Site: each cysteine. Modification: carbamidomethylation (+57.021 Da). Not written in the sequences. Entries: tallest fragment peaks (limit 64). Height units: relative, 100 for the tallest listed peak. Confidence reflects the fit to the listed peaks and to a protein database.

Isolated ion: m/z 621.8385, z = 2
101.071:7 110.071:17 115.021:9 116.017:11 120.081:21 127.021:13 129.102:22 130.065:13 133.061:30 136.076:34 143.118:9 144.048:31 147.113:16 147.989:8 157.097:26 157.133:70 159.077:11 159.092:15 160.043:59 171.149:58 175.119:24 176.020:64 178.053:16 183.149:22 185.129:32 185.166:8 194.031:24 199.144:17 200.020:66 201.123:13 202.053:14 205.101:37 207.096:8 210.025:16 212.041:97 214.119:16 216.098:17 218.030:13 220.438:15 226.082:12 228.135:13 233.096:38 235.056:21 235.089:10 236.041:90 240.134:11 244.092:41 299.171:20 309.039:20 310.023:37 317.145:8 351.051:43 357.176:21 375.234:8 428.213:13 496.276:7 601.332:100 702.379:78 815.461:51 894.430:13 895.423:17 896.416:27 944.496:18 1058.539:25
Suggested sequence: ALNELTPELSR [0.99]
Elemental formula: C53H91N15O19
Calculated monoisotopic mass: 1241.6616 Da
Mass error: +0.7 ppm
Share of listed intensity explained: 27%
Backbone bonds with an ion: 7 of 10
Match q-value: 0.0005
Residues the ladder does not order: A1-L2, P7-E8, L9-S10
Identified fragments:
601.332	y5
702.379	y6
157.133	a2
815.461	y7
185.129	b2
1058.539	y9
175.119	y1
357.176	internal LNE
299.171	b3
944.496	y8
428.213	b4
375.234	y3

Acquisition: Digestion enzyme: trypsin. Spectra were acquired on Orbitrap Fusion. Note that fragments of known charge are reported as if singly charged.